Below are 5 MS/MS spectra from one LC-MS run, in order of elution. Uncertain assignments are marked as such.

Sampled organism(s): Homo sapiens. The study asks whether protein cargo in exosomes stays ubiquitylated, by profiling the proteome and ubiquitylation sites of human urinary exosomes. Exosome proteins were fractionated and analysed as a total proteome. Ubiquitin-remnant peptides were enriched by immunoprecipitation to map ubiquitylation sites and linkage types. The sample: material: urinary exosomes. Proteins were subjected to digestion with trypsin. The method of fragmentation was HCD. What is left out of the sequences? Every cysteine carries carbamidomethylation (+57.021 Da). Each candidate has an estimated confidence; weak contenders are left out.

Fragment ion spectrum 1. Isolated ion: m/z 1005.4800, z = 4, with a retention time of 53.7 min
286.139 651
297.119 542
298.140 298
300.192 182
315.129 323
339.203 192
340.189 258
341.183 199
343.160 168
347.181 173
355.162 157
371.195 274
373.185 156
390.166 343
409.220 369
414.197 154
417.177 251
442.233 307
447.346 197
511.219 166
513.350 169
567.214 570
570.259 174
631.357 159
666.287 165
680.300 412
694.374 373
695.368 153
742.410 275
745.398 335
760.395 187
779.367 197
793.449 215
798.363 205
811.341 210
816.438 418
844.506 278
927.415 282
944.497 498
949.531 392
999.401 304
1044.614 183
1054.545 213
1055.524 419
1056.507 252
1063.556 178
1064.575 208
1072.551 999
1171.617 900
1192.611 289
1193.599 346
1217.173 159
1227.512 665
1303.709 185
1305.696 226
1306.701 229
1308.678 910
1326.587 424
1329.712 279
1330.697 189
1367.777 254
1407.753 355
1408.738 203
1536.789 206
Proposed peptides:
1. DLGMMIHEQGDVIDSIEANVENAEVHVQQANQQLSR picked at isotope +1 (prob. 55%)
2. DLGMMIHEQGDVIDSIEAN[Deamidated]VENAEVHVQQANQQLSR (prob. 20%)
3. DLGMMIHEQGDVIDSIEANVEN[Deamidated]AEVHVQQANQQLSR (prob. 10%)
Peak annotations under the best match:
1072.551	y9
1308.678	y11
1171.617	y10
1227.512	b11
286.139	b3
297.119	internal EQG-H2O
944.497	y8
1326.587	b12
1055.524	y9-NH3
816.438	y7
1407.753	y12
745.398	y6
315.129	internal EQG
927.415	b8
417.177	b4
1054.545	y9-H2O
1536.789	y13
798.363	b7
760.395	y13-NH3^2
343.160	internal NVE
631.357	y5
414.197	internal EANV
695.368	y12-H2O^2

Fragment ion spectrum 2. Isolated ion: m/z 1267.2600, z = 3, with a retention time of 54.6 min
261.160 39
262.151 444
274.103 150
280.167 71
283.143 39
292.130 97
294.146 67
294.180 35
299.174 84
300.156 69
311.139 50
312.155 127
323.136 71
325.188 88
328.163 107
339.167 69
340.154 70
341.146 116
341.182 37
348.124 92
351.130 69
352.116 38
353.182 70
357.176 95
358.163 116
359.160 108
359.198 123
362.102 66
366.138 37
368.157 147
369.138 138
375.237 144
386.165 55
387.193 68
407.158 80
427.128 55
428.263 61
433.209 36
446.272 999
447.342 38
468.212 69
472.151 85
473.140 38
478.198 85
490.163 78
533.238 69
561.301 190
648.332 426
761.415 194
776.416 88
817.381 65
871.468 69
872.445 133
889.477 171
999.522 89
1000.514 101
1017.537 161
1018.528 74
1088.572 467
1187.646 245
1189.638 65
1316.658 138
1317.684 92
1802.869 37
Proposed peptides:
1. AYQDMDIDKVDELMTDITEQQEVAQQISDAISR picked at isotope +1 (prob. 85%)
Peak annotations:
446.272	y4
1088.572	y10
262.151	y2
648.332	y6
1187.646	y11
761.415	y7
561.301	y5
889.477	y8
1017.537	y9
274.103	internal SDA
368.157	internal EQQ-H2O
375.237	y3
872.445	y8-NH3
341.146	internal TEQ-H2O
358.163	internal DEL
359.160	internal TEQ
328.163	internal AQQ
1000.514	y9-NH3
292.130	internal YQ
357.176	internal QEV
348.124	internal MTD
999.522	y9-H2O
478.198	b4
299.174	internal VAQ
407.158	internal YQD
490.163	internal QDMD
340.154	internal DEL-H2O
300.156	internal EVA
339.167	internal QEV-H2O
871.468	y8-H2O
362.102	internal DMD
428.263	y4-H2O
386.165	internal EQQ
1802.869	y16

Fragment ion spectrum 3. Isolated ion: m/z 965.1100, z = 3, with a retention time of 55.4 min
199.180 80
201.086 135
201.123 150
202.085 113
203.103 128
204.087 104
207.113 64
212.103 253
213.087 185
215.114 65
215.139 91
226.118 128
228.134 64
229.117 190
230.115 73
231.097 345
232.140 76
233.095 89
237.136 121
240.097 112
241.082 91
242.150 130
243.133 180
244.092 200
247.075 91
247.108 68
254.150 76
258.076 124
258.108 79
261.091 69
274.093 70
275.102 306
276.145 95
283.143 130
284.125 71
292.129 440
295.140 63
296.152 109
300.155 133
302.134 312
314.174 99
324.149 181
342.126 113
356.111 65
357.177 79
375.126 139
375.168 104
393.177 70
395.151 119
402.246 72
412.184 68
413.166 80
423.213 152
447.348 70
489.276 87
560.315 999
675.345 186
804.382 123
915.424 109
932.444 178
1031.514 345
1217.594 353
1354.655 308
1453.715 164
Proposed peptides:
1. YQTEAVEMMDQ[Deamidated]IVHWVQEDASGLGR (prob. 75%)
2. YQTEAVEMMDQIVHWVQEDASGLGR picked at isotope +1 (prob. 25%)
Peak annotations under the best match:
560.315	y6
292.129	b2
1217.594	y11
231.097	internal TE
1031.514	y10
302.134	internal TEA
1354.655	y12
275.102	b2-NH3
212.103	internal QT-H2O
229.117	internal VE
675.345	y7
213.087	internal TE-H2O
243.133	internal Q[Deamidated]I
932.444	y9
1453.715	y13
423.213	internal VHW
201.123	internal VE-CO
201.086	internal EA
300.155	internal EAV
203.103	internal TE-CO
804.382	y8
237.136	internal VH
240.097	internal QE-H2O
915.424	y9-NH3
375.168	b3-H2O
247.075	internal MD
215.139	internal Q[Deamidated]I-CO
233.095	internal EM-CO
489.276	y5
258.108	internal QE
357.177	internal VQE
232.140	y2
230.115	internal QT
402.246	y4
284.125	internal TEA-H2O
393.177	b3
261.091	internal EM
215.114	y2-NH3
228.134	internal VQ

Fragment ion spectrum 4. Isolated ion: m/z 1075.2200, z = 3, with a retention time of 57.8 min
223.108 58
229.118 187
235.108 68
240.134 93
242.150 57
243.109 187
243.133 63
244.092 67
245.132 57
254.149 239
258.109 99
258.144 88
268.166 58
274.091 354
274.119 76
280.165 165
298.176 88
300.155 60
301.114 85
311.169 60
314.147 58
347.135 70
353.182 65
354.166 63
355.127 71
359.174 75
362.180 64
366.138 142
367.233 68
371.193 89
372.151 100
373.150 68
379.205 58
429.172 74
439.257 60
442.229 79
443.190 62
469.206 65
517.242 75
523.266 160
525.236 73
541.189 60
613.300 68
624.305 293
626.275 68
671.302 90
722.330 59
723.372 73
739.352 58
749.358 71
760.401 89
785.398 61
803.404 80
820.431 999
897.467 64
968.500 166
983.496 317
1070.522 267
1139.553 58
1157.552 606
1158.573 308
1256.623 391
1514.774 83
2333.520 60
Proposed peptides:
1. IDANQELLAIGLTNMLGSLVSSYPVTGSFGR (prob. 90%)
Peak annotations:
820.431	y8
1157.552	y11
1256.623	y12
983.496	y9
624.305	y6
1070.522	y10
243.109	internal NQ
229.118	b2
968.500	b9
280.165	internal PVT-H2O
523.266	y5
372.151	internal NQE
258.109	internal QE
240.134	internal LGS-H2O
671.302	b6
371.193	internal QEL
298.176	internal PVT
258.144	internal LGS
301.114	internal DAN
803.404	y8-NH3
442.229	internal PVTGS
359.174	internal NML
429.172	internal DANQ
723.372	y7
525.236	b5-NH3
347.135	internal TNM
235.108	internal SF
353.182	y7-H2O^2
362.180	y3-NH3
897.467	b8
243.133	internal EL
443.190	internal ANQE
300.155	b3
314.147	internal ANQ
379.205	y3
1139.553	y11-H2O
245.132	internal ML
242.150	internal AIG

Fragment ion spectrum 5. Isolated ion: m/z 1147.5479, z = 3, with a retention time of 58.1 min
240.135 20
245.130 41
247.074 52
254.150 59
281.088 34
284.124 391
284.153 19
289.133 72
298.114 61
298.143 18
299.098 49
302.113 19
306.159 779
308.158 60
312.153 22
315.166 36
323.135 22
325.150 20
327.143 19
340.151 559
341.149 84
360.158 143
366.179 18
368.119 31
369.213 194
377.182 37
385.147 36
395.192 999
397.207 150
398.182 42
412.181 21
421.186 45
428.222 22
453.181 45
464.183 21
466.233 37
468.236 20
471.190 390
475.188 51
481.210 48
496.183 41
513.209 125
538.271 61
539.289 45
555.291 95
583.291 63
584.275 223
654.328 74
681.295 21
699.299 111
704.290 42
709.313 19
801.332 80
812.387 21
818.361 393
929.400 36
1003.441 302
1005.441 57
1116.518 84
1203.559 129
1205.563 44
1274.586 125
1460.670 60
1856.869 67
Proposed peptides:
1. [Gln->pyro-Glu]-QLDMLDLSNNSLASVPEGLWASLGQPNWDMR (prob. 90%)
Peak annotations:
306.159	y2
340.151	b3
818.361	y6
284.124	internal PEG
471.190	b4
1003.441	y8
584.275	b5
397.207	internal PEGL
360.158	internal LDM
1203.559	y10
1274.586	y11
513.209	internal PNWD
699.299	b6
1116.518	y9
801.332	y6-NH3
654.328	internal PEGLWA
289.133	y2-NH3
1856.869	y16
583.291	internal PEGLW
1460.670	y12
247.074	internal DM
475.188	internal DMLD
453.181	b4-H2O
421.186	y3
398.182	internal PNW
245.130	internal ML
929.400	y7-NH3
315.166	internal LSN
312.153	a3
812.387	b7
681.295	b6-H2O
302.113	internal WD